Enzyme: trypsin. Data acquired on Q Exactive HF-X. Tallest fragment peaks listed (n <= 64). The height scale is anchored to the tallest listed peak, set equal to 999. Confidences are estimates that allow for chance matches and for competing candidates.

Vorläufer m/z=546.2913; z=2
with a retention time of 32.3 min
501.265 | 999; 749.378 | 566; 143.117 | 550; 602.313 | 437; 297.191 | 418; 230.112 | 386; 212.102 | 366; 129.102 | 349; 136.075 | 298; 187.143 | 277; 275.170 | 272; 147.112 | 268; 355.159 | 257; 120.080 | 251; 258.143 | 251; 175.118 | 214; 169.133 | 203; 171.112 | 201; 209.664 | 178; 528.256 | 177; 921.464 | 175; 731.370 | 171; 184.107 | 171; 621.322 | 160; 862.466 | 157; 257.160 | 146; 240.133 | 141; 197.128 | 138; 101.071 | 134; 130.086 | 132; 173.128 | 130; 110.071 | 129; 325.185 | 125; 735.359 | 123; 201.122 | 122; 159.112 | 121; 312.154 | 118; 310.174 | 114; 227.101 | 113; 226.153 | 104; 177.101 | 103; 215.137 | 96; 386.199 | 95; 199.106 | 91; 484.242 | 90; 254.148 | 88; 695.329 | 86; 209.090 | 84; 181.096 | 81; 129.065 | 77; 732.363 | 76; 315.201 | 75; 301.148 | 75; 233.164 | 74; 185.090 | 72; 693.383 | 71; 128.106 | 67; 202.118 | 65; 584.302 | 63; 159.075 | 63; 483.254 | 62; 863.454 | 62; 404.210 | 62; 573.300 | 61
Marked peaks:
101.071 → a2
120.080 → F immonium
129.065 → b2
129.102 → y1-H2O
130.086 → y1-NH3
147.112 → y1
159.075 → GT internal
171.112 → TP-CO internal
181.096 → TP-H2O internal
187.143 → TL-CO internal
197.128 → TL-H2O internal
199.106 → TP internal
202.118 → a3
209.090 → PE-H2O internal
212.102 → b3-H2O
215.137 → TL internal
227.101 → PE internal
230.112 → b3
257.160 → y2-H2O
258.143 → y2-NH3
275.170 → y2
325.185 → b4-H2O
355.159 → PEQ internal
386.199 → y3-H2O
404.210 → y3
483.254 → y4-H2O
484.242 → y4-NH3
501.265 → y4
573.300 → b6-H2O
584.302 → y5-H2O
602.313 → y5
731.370 → y6-H2O
749.378 → y6
862.466 → y7
Possible peptides:
- AGTLFTPEQK (prob. 99%)
Elemental formula: C49H78N12O16; Intensity explained: 61%; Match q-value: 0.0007; Residues the ladder does not order: A1-G2